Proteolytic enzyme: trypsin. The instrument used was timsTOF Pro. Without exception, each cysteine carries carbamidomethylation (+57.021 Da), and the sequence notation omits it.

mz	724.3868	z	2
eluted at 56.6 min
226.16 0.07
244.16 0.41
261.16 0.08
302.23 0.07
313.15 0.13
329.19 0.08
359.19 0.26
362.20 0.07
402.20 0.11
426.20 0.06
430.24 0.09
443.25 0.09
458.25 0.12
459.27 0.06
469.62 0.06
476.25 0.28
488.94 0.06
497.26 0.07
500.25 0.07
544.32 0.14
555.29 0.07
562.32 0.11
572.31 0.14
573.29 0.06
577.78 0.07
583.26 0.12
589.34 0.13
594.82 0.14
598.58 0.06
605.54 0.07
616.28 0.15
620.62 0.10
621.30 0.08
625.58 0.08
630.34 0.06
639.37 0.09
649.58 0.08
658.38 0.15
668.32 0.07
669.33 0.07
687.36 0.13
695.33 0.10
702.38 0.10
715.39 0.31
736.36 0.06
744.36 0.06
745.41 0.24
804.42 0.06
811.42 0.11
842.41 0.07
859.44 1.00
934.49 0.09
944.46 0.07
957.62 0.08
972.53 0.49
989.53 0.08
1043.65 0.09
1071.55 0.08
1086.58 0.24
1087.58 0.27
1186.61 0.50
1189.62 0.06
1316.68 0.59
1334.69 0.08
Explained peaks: y2 +PK = 244.16, y3 +D = 359.19, y6 +SIV = 658.38, y7 +S = 745.41, y8 +N = 859.44, y9 +I = 972.53, y10 +N = 1086.58, y12 +FT = 1334.69, b2 +IF = 261.16, b3 +T = 362.20, b4 +N = 476.25, b5 +I = 589.34, y12-H2O = 1316.68, b4-H2O = 458.25, b5-NH3 = 572.31, b11-H2O = 1186.61, precursor-H2O²⁺ = 715.39, internal-INSS = 402.20, y10 13C = 1087.58
Candidates:
1) IFTNINSSIVDPK (99%)
PTMs: none
Molecular formula: C65H106N16O21
Mass error: -8.8 ppm
Intensity explained: 59%
Cleavages seen: 9 of 12
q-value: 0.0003
Measured neutral mass: 1446.759 Da
Stretches of unproven order: S8-V10, P12-K13